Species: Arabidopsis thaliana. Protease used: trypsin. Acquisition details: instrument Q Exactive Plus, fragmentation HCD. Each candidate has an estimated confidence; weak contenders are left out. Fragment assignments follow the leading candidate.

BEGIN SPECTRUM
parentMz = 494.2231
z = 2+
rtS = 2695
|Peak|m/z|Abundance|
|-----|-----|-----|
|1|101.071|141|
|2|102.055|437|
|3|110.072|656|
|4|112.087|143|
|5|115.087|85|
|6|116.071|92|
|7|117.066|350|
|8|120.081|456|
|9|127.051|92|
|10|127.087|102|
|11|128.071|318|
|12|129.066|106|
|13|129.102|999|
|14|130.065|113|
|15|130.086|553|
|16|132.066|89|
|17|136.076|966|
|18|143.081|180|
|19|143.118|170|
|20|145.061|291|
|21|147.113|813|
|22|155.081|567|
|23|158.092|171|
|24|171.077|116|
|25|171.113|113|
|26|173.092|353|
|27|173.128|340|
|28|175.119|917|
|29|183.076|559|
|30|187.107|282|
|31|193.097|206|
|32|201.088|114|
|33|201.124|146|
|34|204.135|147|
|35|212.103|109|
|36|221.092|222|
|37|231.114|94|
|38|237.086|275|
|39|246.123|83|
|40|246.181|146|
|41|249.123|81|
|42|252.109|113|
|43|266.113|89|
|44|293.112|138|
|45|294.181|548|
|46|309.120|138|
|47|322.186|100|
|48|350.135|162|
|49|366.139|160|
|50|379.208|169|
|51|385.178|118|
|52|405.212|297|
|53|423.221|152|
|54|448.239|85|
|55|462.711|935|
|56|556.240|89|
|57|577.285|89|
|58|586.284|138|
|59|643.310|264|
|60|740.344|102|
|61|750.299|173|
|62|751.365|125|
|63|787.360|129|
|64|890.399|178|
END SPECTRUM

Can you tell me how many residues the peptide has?
9 residues long.

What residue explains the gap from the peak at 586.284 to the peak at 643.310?
Delta = 57.026; match: glycine (G) (residue mass 57.021).

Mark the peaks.
mz,ion
147.113,y1
294.181,y2
423.221,y3
586.284,y4
643.310,y5
787.360,y7
201.088,b2
129.102,y1-H2O
130.086,y1-NH3
405.212,y3-H2O
385.178,y7-H2O++
183.076,b2-H2O
102.055,a1
173.092,a2
350.135,int(GYE)
120.081,immonium F
136.076,immonium Y

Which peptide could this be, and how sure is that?
EAGSGYEFK
Reliability: very strong, 99%
Competing matches: nothing close

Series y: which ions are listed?
y1, y2, y3, y4, y5 and y7.

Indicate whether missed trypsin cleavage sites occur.
No missed cleavages.